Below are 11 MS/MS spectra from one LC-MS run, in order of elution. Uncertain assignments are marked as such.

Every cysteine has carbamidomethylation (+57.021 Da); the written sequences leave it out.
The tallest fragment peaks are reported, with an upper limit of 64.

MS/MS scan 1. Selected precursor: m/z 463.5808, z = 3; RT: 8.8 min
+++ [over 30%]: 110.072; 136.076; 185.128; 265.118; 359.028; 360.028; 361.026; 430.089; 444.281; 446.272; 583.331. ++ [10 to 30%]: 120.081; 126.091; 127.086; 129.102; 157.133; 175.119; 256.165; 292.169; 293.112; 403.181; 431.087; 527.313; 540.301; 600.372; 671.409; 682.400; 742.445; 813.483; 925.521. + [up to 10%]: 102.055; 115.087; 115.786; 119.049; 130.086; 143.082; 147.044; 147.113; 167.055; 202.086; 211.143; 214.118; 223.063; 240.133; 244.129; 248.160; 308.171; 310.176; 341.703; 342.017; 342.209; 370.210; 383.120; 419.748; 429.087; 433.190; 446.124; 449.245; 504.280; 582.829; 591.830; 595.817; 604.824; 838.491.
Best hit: YEK(+42.01)SGVVHGLTR isolated at M+1 (confidence 0.90)
Chemical formula: C61H98N18O19 | Theoretical neutral mass: 1386.7256 Da | Bonds covered: 7 of 11 | Protein: Threonine--tRNA ligase (thrS, Q9L278) | Species: Streptomyces coelicolor | Neutral mass: 1387.721 Da (M+1 peak) | Residues the ladder does not order: Y1-E2, G5-V6, G9-T11
What each peak is: 102.055 -> E immonium; 110.072 -> H immonium; 126.091 -> K(ac)-NH3 immonium; 136.076 -> Y immonium; 175.119 -> y1+; 244.129 -> internal SGV; 256.165 -> internal GVV; 265.118 -> a2+; 292.169 -> y5++; 293.112 -> b2+; 308.171 -> internal HGL; 341.703 -> y6++; 419.748 -> y8++; 446.272 -> y4+; 583.331 -> y5+; 682.400 -> y6+; 838.491 -> y8+; 925.521 -> y9+

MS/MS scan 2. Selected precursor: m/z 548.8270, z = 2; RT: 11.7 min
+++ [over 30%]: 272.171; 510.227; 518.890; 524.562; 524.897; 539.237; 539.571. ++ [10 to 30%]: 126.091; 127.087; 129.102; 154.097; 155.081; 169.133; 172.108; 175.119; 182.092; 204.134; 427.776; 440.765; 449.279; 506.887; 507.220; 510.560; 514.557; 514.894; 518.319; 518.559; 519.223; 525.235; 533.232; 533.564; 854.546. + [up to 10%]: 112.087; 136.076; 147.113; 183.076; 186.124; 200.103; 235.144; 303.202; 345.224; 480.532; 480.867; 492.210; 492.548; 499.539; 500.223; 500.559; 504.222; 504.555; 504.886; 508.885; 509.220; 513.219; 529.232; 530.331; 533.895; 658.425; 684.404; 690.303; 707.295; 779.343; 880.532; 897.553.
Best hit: QAPVK(+43.01)NLVGK (confidence 0.40); alternatively something else (confidence 0.60)
Neutral mass: 1095.639 Da
What each peak is: 129.102 -> y1-H2O+; 147.113 -> y1+; 172.108 -> a2+; 182.092 -> b2-H2O+; 183.076 -> b2-NH3+; 186.124 -> y2-H2O+; 200.103 -> b2+; 204.134 -> y2+; 303.202 -> y3+; 440.765 -> y8-NH3++; 449.279 -> y8++; 530.331 -> y5+; 684.404 -> y6-NH3+; 880.532 -> y8-NH3+; 897.553 -> y8+

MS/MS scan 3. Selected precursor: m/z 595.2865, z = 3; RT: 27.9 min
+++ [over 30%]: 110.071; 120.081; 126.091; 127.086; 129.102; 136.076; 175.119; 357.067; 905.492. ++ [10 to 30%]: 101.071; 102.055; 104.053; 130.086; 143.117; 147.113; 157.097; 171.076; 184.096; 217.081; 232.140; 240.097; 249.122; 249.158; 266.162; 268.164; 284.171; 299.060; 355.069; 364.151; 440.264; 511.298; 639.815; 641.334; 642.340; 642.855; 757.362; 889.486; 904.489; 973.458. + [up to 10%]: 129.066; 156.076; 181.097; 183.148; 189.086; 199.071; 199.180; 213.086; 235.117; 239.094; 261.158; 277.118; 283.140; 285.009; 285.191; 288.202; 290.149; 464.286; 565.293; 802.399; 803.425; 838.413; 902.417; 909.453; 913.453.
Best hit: none found
Neutral mass: 1782.838 Da

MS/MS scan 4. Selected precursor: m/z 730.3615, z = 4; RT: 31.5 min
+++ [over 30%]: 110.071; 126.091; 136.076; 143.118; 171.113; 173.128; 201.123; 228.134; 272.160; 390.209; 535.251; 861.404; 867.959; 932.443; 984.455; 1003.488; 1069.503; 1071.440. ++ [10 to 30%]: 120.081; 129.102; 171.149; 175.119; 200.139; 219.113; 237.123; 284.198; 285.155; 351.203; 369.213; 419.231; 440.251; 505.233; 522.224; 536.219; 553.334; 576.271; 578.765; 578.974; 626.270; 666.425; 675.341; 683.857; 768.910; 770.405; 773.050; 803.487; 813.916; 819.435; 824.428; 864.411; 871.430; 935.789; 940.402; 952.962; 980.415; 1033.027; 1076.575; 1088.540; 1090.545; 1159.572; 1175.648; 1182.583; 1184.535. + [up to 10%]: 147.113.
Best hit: LGGTCLHN(+0.98)GCIPTK(+42.01)ALLHAGEVADQSR (confidence 0.90)
Chemical formula: C122H200N38O41S2 | Theoretical neutral mass: 2917.4175 Da | Bonds covered: 20 of 26 | Protein: Dihydrolipoyl dehydrogenase (pdhL, Q9S2Q6) | Species: Streptomyces coelicolor | Neutral mass: 2917.417 Da | Residues the ladder does not order: T4-L6, G9-C10, A15-L16, G20-E21, Q25-S26
What each peak is: 110.071 -> H immonium; 126.091 -> K(ac)-NH3 immonium; 143.118 -> a2+; 171.113 -> b2+; 175.119 -> y1+; 200.139 -> a3+; 228.134 -> b3+; 272.160 -> internal TK(+42.01); 351.203 -> internal PTK(+42.01)-H2O; 369.213 -> internal PTK(+42.01); 390.209 -> y3+; 440.251 -> internal PTK(+42.01)A; 505.233 -> y4+; 535.251 -> y10++; 536.219 -> b10++; 553.334 -> internal PTK(+42.01)AL; 576.271 -> y5+; 578.974 -> y16+++; 675.341 -> y6+; 683.857 -> y13++; 768.910 -> y14++; 773.050 -> y21+++; 819.435 -> y15++; 861.404 -> y8+; 867.959 -> y16++; 932.443 -> y9+; 935.789 -> y26+++; 1033.027 -> y19++; 1069.503 -> y10+; 1071.440 -> b10+; 1090.545 -> y20++; 1182.583 -> y11+

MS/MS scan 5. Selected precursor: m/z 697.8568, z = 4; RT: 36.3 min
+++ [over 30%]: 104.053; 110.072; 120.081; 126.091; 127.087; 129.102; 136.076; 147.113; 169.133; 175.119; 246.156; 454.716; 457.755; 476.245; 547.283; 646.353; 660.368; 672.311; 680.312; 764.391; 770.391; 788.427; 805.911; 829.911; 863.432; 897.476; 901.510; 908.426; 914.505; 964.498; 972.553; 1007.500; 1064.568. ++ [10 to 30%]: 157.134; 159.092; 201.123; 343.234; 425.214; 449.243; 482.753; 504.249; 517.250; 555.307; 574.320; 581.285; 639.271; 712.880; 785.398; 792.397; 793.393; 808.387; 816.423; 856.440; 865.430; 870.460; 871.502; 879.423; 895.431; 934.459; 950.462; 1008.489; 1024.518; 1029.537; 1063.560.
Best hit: IEHHYLDVK(+42.01)ADSLDHALQLATEAR isolated at M+1 (confidence 0.99)
Chemical formula: C122H191N35O40 | Theoretical neutral mass: 2786.3988 Da | Bonds covered: 17 of 23 | Protein: Urocanate hydratase (hutU, Q9KZ75) | Species: Streptomyces coelicolor | Neutral mass: 2787.398 Da (M+1 peak) | Residues the ladder does not order: I1-H4, S12-D14, T21-E22
What each peak is: 110.072 -> H immonium; 126.091 -> K(ac)-NH3 immonium; 136.076 -> Y immonium; 175.119 -> y1+; 201.123 -> internal SL; 246.156 -> y2+; 454.716 -> b7++; 476.245 -> y4+; 504.249 -> b8++; 517.250 -> b4+; 547.283 -> y5+; 555.307 -> y10++; 660.368 -> y6+; 680.312 -> b5+; 712.880 -> y13++; 770.391 -> y14++; 788.427 -> y7+; 793.393 -> b6+; 805.911 -> y15++; 901.510 -> y8+; 908.426 -> b7+; 972.553 -> y9+; 1007.500 -> b8+

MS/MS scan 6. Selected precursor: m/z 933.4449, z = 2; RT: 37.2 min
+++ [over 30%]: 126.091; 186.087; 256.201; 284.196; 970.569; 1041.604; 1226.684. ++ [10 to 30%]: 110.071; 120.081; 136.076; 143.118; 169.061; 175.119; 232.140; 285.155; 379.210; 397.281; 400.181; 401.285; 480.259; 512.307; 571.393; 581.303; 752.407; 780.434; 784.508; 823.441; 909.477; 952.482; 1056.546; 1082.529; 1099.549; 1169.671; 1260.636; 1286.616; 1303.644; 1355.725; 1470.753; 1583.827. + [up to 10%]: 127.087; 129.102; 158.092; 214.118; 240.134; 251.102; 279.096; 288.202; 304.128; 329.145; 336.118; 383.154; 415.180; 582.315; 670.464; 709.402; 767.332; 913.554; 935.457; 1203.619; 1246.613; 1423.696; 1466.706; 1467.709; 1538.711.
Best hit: ANVDYGFFEAK(+43.01)TTFGR (confidence 0.90)
Chemical formula: C85H120N22O26 | Theoretical neutral mass: 1864.8744 Da | Bonds covered: 14 of 15 | Protein: Small ribosomal subunit protein uS3 (rpsC, Q9L0D4) | Species: Streptomyces coelicolor | Neutral mass: 1864.875 Da | Residues the ladder does not order: A1-N2
What each peak is: 120.081 -> F immonium; 136.076 -> Y immonium; 158.092 -> a2+; 169.061 -> b2-NH3+; 175.119 -> y1+; 186.087 -> b2+; 214.118 -> internal NV; 232.140 -> y2+; 251.102 -> internal DY-CO; 279.096 -> internal DY; 285.155 -> b3+; 329.145 -> internal NVD; 336.118 -> internal DYG; 379.210 -> y3+; 383.154 -> b4-NH3+; 400.181 -> b4+; 480.259 -> y4+; 581.303 -> y5+; 752.407 -> y6+; 767.332 -> b7+; 823.441 -> y7+; 935.457 -> y8-NH3+; 952.482 -> y8+; 1082.529 -> y9-NH3+; 1099.549 -> y9+; 1246.613 -> y10+; 1286.616 -> y11-NH3+; 1303.644 -> y11+; 1466.706 -> y12+; 1467.709 -> y12+ isotope

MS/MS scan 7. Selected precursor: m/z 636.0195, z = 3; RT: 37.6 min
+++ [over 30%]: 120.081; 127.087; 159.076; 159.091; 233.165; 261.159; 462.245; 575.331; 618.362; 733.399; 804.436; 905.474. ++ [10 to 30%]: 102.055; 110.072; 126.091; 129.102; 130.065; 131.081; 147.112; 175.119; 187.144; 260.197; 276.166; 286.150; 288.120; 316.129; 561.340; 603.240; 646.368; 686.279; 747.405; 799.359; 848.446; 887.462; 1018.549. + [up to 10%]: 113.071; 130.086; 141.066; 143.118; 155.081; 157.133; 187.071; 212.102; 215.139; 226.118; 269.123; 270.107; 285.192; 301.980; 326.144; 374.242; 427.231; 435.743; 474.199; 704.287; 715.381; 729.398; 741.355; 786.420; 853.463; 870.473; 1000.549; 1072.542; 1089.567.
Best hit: LFLK(+42.01)NQTLGTEGPGFLK isolated at M+1 (confidence 0.60); alternatively LFLK(+42.01)N(+0.98)QTLGTEGPGFLK (confidence 0.30); alternatively LFLK(+42.01)NQ(+0.98)TLGTEGPGFLK (confidence 0.05)
The 1 Da shift has two readings: isotope or deamidation.
Protein: Penicillin acylase (SCO3184, Q8CJX4) | Species: Streptomyces coelicolor | Neutral mass: 1905.037 Da (M+1 peak)
What each peak is (top candidate): 102.055 -> E immonium; 120.081 -> F immonium; 126.091 -> K(ac)-NH3 immonium; 129.102 -> y1-H2O+; 130.086 -> y1-NH3+; 143.118 -> K(ac) immonium; 147.112 -> y1+; 212.102 -> internal GPG; 233.165 -> a2+; 260.197 -> y2+; 261.159 -> b2+; 270.107 -> internal GTE-H2O; 288.120 -> internal GTE; 374.242 -> b3+; 435.743 -> b7-NH3++; 561.340 -> y5+; 618.362 -> y6+; 729.398 -> y7-H2O+; 747.405 -> y7+; 848.446 -> y8+; 870.473 -> b7-NH3+; 887.462 -> y9-H2O+; 905.474 -> y9+; 1000.549 -> y10-H2O+; 1018.549 -> y10+

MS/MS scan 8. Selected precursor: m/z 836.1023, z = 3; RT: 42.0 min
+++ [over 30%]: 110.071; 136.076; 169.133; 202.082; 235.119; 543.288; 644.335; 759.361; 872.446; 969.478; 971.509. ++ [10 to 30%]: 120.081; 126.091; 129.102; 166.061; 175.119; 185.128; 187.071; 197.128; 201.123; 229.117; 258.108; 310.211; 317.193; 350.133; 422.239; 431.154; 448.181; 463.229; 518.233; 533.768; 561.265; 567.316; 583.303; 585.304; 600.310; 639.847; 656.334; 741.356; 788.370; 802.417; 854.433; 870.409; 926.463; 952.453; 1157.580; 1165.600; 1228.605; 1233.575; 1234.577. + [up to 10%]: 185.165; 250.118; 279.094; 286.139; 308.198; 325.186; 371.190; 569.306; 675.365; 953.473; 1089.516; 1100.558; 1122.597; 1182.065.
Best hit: DLFAK(+43.01)HDVPVLAGEVIDTPEAAR (confidence 0.85); alternatively something else (confidence 0.15)
Chemical formula: C111H176N30O36 | Theoretical neutral mass: 2505.2864 Da | Bonds covered: 15 of 22 | Protein: Succinate--CoA ligase [ADP-forming] subunit beta 1 (sucC1, Q9KY56) | Species: Streptomyces coelicolor | Neutral mass: 2505.285 Da | Residues the ladder does not order: D1-L2, F3-D7, P19-E20
What each peak is: 110.071 -> H immonium; 120.081 -> F immonium; 169.133 -> internal VP-CO; 175.119 -> y1+; 185.128 -> internal LA; 187.071 -> internal GE; 197.128 -> internal VP; 201.123 -> a2+; 229.117 -> b2+; 258.108 -> internal AGE; 286.139 -> internal GEV; 310.211 -> internal PVL; 317.193 -> y3+; 371.190 -> internal LAGE; 533.768 -> b9++; 543.288 -> y5+; 567.316 -> internal PVLAGE; 583.303 -> b10++; 600.310 -> b5-H2O+; 639.847 -> b11++; 644.335 -> y6+; 675.365 -> b12++; 741.356 -> y7-H2O+; 759.361 -> y7+; 854.433 -> y8-H2O+; 870.409 -> b7+; 872.446 -> y8+; 952.453 -> b8-NH3+; 969.478 -> b8+; 971.509 -> y9+; 1100.558 -> y10+; 1157.580 -> y11+; 1165.600 -> b10+; 1228.605 -> y12+

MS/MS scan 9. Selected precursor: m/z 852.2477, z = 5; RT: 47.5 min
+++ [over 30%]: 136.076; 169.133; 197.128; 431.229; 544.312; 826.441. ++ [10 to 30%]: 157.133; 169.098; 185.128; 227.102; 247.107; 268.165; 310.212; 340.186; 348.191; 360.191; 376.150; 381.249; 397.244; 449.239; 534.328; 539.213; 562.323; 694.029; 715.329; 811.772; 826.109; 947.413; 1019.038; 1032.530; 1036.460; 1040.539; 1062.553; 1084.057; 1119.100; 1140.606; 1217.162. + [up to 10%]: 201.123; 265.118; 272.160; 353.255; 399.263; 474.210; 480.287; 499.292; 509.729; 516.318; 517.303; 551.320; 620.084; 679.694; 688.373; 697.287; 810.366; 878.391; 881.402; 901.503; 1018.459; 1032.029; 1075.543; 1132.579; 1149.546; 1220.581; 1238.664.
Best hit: ALYTLPELPYDYSALAPVISPEIIELHHDK(+43.01)HHAAYVK (confidence 0.25); alternatively something else (confidence 0.75)
Neutral mass: 4256.202 Da
What each peak is: 136.076 -> Y immonium; 157.133 -> a2+; 185.128 -> b2+; 268.165 -> internal APV; 272.160 -> internal SAL; 310.212 -> internal PVI; 340.186 -> internal LPE; 348.191 -> b3+; 376.150 -> internal PYD; 381.249 -> internal LAPV; 397.244 -> internal PVIS; 431.229 -> b4-H2O+; 449.239 -> b4+; 534.328 -> a5+; 539.213 -> internal PYDY; 544.312 -> b5-H2O+; 551.320 -> y5+; 562.323 -> b5+; 688.373 -> y6+; 694.029 -> y17+++; 697.287 -> internal PYDYSA; 715.329 -> internal PELPYD; 826.109 -> y21+++; 826.441 -> y21+++ isotope; 901.503 -> b8+; 1032.029 -> y17-NH3++; 1032.530 -> y17-NH3++ isotope; 1040.539 -> y17++; 1075.543 -> y18-NH3++; 1084.057 -> y18++; 1140.606 -> y19++; 1238.664 -> y21++

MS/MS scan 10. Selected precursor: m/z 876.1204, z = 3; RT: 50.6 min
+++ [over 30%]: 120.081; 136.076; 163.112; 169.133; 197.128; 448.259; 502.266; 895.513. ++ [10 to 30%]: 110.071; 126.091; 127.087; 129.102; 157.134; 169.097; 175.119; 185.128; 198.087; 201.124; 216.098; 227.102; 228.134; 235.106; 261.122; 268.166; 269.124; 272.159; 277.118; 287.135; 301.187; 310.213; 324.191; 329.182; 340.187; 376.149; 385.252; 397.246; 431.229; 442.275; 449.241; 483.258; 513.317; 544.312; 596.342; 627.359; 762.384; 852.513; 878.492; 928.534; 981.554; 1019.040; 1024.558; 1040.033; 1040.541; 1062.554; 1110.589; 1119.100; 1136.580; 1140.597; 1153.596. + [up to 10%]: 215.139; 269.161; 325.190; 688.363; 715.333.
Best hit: GSAIATLTAVMTENLEEPK(+43.01)NAGPLR (confidence 0.40); alternatively something else (confidence 0.60)
Neutral mass: 2625.339 Da
What each peak is: 175.119 -> y1+; 198.087 -> b3-H2O+; 216.098 -> b3+; 268.166 -> internal GPL; 272.159 -> internal SAI; 301.187 -> a4+; 329.182 -> b4+; 385.252 -> y3+; 442.275 -> y4+; 448.259 -> y8++; 483.258 -> b6-H2O+; 513.317 -> y5+; 596.342 -> b7-H2O+; 627.359 -> y6+; 878.492 -> y8-NH3+; 895.513 -> y8+; 1024.558 -> y9+; 1136.580 -> y10-NH3+; 1140.597 -> y21-H2O++; 1153.596 -> y10+

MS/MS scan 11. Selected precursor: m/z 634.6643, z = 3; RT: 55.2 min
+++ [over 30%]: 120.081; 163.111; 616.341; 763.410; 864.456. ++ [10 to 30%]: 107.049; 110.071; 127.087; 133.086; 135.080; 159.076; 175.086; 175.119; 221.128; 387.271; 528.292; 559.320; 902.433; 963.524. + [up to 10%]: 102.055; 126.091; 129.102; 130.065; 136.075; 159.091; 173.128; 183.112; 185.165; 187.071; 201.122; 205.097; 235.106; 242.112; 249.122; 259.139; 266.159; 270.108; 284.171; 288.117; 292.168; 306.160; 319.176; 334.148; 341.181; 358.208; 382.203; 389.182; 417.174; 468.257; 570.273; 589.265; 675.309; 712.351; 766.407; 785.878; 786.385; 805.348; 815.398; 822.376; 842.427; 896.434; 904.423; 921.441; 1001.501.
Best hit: DATFK(+43.01)SFVVTFGGDLVR (confidence 0.90)
Chemical formula: C87H132N22O26 | Theoretical neutral mass: 1900.9683 Da | Bonds covered: 9 of 16 | Protein: SUF system FeS cluster assembly SufBD core domain-containing protein (SCO1924, Q9XAD2) | Species: Streptomyces coelicolor | Neutral mass: 1900.971 Da | Residues the ladder does not order: D1-A2, F4-V8, G13-D14, L15-V16
What each peak is: 120.081 -> F immonium; 159.076 -> a2+; 173.128 -> internal VT-CO; 175.119 -> y1+; 183.112 -> internal VT-H2O; 187.071 -> b2+; 201.122 -> internal VT; 205.097 -> internal FG; 221.128 -> internal TF-CO; 235.106 -> internal SF; 249.122 -> internal TF; 259.139 -> internal K(+43.01)S; 270.108 -> b3-H2O+; 288.117 -> b3+; 319.176 -> internal FK(+43.01); 387.271 -> y3+; 417.174 -> b4-H2O+; 559.320 -> y5+; 589.265 -> b5-NH3+; 616.341 -> y6+; 675.309 -> b6-H2O+; 763.410 -> y7+; 822.376 -> b7-H2O+; 864.456 -> y8+; 921.441 -> b8-H2O+; 963.524 -> y9+

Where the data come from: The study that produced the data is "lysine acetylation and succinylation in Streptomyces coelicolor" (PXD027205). Source species: Streptomyces coelicolor. The study maps lysine acetylation and succinylation in Streptomyces coelicolor and tests how deleting the sirtuin-type deacylases CobB1 and CobB2 changes them. Wild type was profiled for the acetylome, and wild type, ∆SccobB1 and ∆SccobB2 were quantified in three biological replicates after antibody enrichment of acetylated or succinylated peptides. Recorded for this sample: strain: M145; material: mycelium cells; medium: TSB with 50 mM glucose; time: log phase, 2 days. The enzyme used for digestion was trypsin. Acquisition details: instrument Q Exactive HF-X, fragmentation HCD.